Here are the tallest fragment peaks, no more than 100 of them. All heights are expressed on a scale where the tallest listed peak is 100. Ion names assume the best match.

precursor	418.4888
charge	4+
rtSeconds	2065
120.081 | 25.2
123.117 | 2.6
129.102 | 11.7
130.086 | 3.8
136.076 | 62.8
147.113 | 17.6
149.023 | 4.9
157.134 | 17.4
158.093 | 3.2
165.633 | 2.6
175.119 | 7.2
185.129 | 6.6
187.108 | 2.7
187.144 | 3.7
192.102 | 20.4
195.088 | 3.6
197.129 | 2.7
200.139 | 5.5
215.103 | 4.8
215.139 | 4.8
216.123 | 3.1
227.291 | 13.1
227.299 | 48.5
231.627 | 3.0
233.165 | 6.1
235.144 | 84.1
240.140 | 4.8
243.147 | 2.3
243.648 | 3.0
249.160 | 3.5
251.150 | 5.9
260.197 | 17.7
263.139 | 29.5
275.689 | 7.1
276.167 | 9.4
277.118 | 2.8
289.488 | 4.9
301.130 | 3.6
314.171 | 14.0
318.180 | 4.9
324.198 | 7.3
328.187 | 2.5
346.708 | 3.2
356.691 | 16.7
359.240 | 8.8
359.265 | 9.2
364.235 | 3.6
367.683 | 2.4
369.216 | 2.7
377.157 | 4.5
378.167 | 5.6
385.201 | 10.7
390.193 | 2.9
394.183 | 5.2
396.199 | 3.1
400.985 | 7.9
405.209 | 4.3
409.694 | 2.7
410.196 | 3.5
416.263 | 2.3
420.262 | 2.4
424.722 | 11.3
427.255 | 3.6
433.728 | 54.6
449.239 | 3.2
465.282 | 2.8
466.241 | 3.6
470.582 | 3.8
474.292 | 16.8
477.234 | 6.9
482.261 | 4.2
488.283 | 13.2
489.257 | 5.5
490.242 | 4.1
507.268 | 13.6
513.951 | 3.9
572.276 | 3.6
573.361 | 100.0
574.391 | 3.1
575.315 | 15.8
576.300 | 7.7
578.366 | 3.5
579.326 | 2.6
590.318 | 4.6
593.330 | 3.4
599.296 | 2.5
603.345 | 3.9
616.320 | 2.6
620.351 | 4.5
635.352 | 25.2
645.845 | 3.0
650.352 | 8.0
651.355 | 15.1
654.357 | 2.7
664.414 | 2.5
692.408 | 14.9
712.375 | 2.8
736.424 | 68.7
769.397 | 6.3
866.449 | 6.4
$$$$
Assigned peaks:
y1 +R 175.119
y2 +T 276.167
y3 +E 405.209
y5 +GL 575.315
y6 +H 712.375
y6++ 356.691
y7 +G 769.397
y7++ 385.201
y8 +P 866.449
y8++ 433.728
y8+++ 289.488
y12++ 654.357
y13+++ +H 482.261
b3 +LLH 364.235
b4 +T 465.282
b5 +L 578.366
b6 +N 692.408
b6++ 346.708
y1-NH3 158.093
y8-H2O++ 424.722
y12-NH3++ 645.845
a6 664.414
Interpretation: LLHTLNLPGHGLETR, 99%
Chemical formula: C74H123N23O21 | Specificity: one end was not made by the enzyme | Order not shown by the fragments: G11-L12

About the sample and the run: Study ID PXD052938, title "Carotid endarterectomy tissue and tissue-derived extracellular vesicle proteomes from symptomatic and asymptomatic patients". organism=Homo sapiens. Digestion protease: trypsin. Instrument and fragmentation method: Orbitrap Exploris 480, HCD.